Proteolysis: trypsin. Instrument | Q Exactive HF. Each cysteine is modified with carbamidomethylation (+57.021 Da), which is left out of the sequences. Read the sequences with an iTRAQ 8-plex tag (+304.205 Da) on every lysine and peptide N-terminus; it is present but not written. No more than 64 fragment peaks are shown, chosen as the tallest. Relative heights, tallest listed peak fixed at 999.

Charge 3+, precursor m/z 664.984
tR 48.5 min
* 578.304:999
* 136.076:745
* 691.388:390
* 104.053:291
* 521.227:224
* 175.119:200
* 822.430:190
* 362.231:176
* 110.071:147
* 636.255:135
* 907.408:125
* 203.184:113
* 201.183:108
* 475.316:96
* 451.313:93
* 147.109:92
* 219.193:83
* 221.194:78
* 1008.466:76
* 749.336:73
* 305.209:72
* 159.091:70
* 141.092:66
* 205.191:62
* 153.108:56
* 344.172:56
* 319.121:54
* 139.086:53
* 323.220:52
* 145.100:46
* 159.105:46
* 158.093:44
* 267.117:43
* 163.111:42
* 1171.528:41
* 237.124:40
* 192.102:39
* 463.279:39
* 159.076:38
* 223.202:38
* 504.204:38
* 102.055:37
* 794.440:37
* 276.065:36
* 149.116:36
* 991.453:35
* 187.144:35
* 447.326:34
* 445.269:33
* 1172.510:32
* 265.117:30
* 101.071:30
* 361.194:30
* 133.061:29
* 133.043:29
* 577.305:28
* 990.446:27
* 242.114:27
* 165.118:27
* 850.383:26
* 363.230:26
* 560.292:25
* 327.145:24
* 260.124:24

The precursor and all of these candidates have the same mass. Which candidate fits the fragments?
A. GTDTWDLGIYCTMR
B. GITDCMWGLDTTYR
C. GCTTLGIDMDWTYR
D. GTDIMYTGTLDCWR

D, which is GTDIMYTGTLDCWR. For the b and y ions, the match counts are 4 for A, 4 for B, 2 for C and 14 for D.

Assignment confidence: firm
Annotation: Imm-M 104.05 | Imm-C(cam) 133.04 | Imm-Y 136.08 | y1-NH3 158.09 | int(TG) 159.08 | Imm-W 159.09 | y1 175.12 | int(YT-CO) 237.12 | int(TGT-H2O) 242.11 | int(TGT) 260.12 | int(YT) 265.12 | int(DC) 276.07 | whole tag 305.21 | y2-NH3 344.17 | y2 361.19 | b1 362.23 | b2-H2O 445.27 | b2 463.28 | y3-NH3 504.20 | y3 521.23 | b3-H2O 560.29 | b3 578.30 | y4 636.26 | b4 691.39 | y5 749.34 | b5 822.43 | y6 850.38 | y7 907.41 | y8-H2O 990.45 | y8 1008.47 | y9 1171.53